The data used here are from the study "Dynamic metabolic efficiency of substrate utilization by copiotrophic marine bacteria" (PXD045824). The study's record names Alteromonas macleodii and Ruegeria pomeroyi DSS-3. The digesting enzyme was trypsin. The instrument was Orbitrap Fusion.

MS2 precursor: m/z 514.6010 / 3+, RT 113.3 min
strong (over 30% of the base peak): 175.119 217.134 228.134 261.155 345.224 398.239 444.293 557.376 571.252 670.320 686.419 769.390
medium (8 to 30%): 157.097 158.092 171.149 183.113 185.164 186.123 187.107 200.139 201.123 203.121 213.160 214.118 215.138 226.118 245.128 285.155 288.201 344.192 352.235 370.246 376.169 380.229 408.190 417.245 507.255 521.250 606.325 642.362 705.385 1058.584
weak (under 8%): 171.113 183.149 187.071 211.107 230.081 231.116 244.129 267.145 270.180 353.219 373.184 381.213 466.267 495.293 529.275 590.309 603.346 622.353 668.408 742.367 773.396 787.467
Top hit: QVGIPFMVVYM[Oxidation]NK (prob. 99%)
Modifications: oxidation on M11
Elemental formula: C71H112N16O18S2
Explained intensity: 36%
Neutral mass: 1540.781 Da
Interpreted peaks:
200.139 → a2
211.107 → b2-NH3
228.134 → b2
244.129 → y2-NH3
261.155 → y2
267.145 → b3-H2O
285.155 → b3
344.192 → y3-CH4SO
370.246 → a4
376.169 → internal PFM
380.229 → b4-H2O
381.213 → b4-NH3
398.239 → b4
408.190 → y3
495.293 → b5
507.255 → y4-CH4SO
571.252 → y4
606.325 → y5-CH4SO
642.362 → b6
670.320 → y5
769.390 → y6
773.396 → b7
Probable second peptide in the scan: GVINVGDSIEIVGIR, 3+, precursor 514.29. Ions: b2 157.097, y1 175.119, b3 270.180, y2 288.201, y3 345.224, y4 444.293, y5 557.376, y6 686.419, b8 742.367, y10 1058.584